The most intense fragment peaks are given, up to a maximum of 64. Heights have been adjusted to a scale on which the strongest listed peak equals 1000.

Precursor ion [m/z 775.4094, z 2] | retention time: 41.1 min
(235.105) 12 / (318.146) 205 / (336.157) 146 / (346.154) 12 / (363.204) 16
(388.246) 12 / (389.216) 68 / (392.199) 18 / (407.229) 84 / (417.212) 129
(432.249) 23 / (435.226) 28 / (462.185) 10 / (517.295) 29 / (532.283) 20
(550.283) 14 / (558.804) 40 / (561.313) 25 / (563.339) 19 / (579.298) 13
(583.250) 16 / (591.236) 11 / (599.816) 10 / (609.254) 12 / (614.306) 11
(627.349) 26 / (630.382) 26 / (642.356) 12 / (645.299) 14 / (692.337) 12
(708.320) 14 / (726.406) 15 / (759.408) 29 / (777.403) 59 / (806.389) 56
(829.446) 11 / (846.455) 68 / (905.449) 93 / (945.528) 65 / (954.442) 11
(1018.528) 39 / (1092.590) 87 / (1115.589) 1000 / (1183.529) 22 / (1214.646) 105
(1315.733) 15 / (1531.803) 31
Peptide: YATVPIVNMESAVR
ID confidence: 99%
Alternative assignments: none
Modified residues: none
Chemical formula: C68H112N18O21S
Monoisotopic mass: 1548.7970 Da
Error: +4.7 ppm
Intensity explained: 71%
Bond coverage: 8 of 13
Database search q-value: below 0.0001
From protein: N-succinylornithine carbamoyltransferase (argF', A0A1M5MEM3)
Residues: 141-154
Precursor neutral mass: 1548.804 Da
Ion assignments: 1115.589 = y10+ | 318.146 = b3-H2O+ | 336.157 = b3+ | 417.212 = b4-H2O+ | 1214.646 = y11+ | 905.449 = y8+ | 407.229 = a4+ | 806.389 = y7+ | 1018.528 = y9+ | 435.226 = b4+ | 627.349 = b6-H2O+ | 432.249 = y4+ | 532.283 = b5+ | 726.406 = b7-H2O+ | 692.337 = y6+ | 235.105 = b2+

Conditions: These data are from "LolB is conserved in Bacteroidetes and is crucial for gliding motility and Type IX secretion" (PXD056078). The sample under study is from Flavobacterium johnsoniae. Membranes pelleted by ultracentrifugation, inner membrane solubilized with N-lauroylsarcosine; FASP trypsin digestion; nanoElute2 60 min gradient, C18 25 cm column; timsTOF Pro PASEF; PEAKS label-free quantification. The sample was digested using trypsin. Spectra were acquired on timsTOF Pro.